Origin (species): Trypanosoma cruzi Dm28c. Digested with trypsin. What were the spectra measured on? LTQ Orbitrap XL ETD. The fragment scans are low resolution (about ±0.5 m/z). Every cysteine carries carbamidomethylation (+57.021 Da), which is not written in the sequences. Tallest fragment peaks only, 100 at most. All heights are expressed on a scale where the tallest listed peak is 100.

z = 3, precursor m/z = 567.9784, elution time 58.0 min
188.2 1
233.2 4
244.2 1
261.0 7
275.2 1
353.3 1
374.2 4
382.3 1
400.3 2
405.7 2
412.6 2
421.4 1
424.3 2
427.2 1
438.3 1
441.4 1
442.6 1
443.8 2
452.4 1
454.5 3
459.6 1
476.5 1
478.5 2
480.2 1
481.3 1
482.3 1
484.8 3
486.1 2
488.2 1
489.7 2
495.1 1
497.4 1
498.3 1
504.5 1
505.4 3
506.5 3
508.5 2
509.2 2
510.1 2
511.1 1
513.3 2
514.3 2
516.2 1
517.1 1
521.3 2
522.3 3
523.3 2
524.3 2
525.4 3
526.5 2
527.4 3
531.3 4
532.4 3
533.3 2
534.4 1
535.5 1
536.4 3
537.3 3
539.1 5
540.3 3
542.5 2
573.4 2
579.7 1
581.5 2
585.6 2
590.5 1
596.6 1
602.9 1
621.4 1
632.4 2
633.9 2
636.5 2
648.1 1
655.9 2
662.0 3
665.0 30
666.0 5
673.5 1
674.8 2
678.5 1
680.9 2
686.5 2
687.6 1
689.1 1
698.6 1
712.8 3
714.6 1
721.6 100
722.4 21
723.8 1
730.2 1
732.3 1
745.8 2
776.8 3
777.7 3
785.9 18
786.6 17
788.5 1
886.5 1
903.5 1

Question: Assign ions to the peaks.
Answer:
* 686.5 = y(6)
* 665.0 = y(13)^2+
* 721.6 = y(14)^2+
* 785.9 = y(15)^2+
* 261.0 = b(2)
* 374.2 = b(3)
* 233.2 = a(2)
* 687.6 = y(6) isotope

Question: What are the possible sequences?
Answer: MELGNSAAELLANLKK [99%]

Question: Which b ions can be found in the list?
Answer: b2 and b3.